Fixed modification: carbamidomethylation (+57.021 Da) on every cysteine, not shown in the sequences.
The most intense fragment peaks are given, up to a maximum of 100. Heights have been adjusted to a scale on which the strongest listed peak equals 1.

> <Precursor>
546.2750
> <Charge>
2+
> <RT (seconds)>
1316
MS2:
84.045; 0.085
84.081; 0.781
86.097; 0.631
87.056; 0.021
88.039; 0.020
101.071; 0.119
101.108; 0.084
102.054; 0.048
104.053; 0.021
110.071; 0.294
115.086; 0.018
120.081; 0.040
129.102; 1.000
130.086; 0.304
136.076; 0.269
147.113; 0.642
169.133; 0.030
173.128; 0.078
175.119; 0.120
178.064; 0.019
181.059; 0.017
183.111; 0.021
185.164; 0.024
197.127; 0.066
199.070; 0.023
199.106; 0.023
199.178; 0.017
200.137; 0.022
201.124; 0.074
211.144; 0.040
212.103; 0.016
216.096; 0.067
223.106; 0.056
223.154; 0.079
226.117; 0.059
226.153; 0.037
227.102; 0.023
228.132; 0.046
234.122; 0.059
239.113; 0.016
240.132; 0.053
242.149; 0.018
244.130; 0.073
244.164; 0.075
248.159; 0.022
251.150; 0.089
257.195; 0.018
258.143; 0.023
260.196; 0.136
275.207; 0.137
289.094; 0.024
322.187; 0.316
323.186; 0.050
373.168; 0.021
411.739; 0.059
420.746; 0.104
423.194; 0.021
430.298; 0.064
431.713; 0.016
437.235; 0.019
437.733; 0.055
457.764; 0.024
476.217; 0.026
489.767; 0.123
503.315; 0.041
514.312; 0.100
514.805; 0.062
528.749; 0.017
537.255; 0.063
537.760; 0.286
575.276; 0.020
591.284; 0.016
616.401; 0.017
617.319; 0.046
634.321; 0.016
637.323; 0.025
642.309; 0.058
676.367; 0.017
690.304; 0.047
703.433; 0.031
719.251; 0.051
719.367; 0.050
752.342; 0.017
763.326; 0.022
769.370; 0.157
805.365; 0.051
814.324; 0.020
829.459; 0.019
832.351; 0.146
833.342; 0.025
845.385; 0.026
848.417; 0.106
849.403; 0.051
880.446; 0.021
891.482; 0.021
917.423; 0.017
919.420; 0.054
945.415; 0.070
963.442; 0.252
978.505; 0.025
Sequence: KDECEGLLK
Estimated probability: 0.99
Theoretical neutral mass: 1090.5329 Da
Error: +2.4 ppm
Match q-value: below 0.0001
From protein: Tr-type G domain-containing protein (A0A7M7G7I0)
Location: 295-303
Order not shown by the fragments: C4-E5, G6-L7
Labelled peaks: immonium E-H2O (84.045) | immonium K-NH3 (84.081) | immonium L/I (86.097) | immonium D (88.039) | a1 (101.108) | immonium E (102.054) | y1-H2O (129.102) | y1-NH3 (130.086) | y1 (147.113) | b2-H2O (226.117) | b2-NH3 (227.102) | b2 (244.130) | y2 (260.196) | b3 (373.168) | y4 (430.298) | precursor-NH3²⁺ (537.760) | y6 (719.367) | b7 (832.351) | y7 (848.417) | y8 (963.442)

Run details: This one is from Nasonia vitripennis. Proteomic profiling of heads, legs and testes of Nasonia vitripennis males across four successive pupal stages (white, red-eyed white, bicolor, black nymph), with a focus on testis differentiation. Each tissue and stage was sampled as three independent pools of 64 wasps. The protease here was trypsin. Data were collected on Q Exactive HF.